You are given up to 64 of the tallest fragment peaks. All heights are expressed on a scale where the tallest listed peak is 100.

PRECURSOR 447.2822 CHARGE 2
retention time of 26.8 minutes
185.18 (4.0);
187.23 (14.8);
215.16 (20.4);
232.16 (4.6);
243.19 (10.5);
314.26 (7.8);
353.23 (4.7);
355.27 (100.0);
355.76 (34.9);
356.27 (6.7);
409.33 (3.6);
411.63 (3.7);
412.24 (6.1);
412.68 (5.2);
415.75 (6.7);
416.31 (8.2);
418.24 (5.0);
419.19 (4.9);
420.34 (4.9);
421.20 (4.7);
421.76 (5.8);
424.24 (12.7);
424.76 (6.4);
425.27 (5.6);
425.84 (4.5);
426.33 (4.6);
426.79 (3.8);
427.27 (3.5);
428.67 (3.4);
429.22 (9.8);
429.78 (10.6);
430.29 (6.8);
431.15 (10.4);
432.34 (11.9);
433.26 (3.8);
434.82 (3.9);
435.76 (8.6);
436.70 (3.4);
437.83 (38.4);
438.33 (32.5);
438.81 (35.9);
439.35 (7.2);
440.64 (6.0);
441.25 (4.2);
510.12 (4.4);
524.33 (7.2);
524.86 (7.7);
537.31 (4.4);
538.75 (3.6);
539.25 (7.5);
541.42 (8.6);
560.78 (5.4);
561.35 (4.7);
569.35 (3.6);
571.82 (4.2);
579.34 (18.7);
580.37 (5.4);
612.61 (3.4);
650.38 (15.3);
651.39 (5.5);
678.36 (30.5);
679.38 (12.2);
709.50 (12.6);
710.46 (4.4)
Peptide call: not identified
Precursor neutral mass: 892.550 Da

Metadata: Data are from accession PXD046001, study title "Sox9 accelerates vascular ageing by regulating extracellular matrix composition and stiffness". Sample source (organism): Homo sapiens. The sample: strain: primary aortic vascular smooth muscle cells; material: decellularized extracellular matrix; genotype: control; cell state: replicatively senescent (late passage). Digestion was done with trypsin. MS instrument: Orbitrap Fusion Lumos. Fragment tolerance: 0.5 m/z.